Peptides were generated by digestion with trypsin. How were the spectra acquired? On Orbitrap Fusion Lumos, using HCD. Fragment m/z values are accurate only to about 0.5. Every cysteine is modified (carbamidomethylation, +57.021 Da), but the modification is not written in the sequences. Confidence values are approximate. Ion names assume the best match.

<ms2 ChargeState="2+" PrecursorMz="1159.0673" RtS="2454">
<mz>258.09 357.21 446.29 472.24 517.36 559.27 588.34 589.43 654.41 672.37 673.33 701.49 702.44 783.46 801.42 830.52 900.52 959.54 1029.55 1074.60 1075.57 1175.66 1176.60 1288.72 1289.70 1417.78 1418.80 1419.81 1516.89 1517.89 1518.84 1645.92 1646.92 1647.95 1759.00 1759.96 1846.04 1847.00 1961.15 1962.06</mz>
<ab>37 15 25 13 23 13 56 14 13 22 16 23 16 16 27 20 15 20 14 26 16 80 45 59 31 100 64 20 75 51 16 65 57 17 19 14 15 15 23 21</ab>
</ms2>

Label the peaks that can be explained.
{"y4": 446.29, "y5": 517.36, "y6": 588.34, "y7": 701.49, "y8": 830.52, "y9": 959.54, "y10": 1074.60, "y11": 1175.66, "y12": 1288.72, "y13": 1417.78, "y14": 1516.89, "y15": 1645.92, "y16": 1759.00, "y17": 1846.04, "y18": 1961.15, "b3": 258.09, "b4": 357.21, "b5": 472.24, "b6": 559.27, "b7": 672.37, "b8": 801.42, "b9": 900.52, "b10": 1029.55, "b7-18": 654.41, "b8-18": 783.46, "y6 M+1": 589.43, "y10 M+1": 1075.57, "y11 M+1": 1176.60, "y12 M+1": 1289.70, "y13 M+1": 1418.80, "y14 M+1": 1517.89, "y15 M+1": 1646.92, "y16 M+1": 1759.96, "y17 M+1": 1847.00, "y18 M+1": 1962.06}

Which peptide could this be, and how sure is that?
GAEVDSLEVEITDEEIAADLAK [99%]

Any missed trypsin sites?
None present.

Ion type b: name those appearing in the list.
b3, b4, b5, b6, b7, b8, b9 and b10.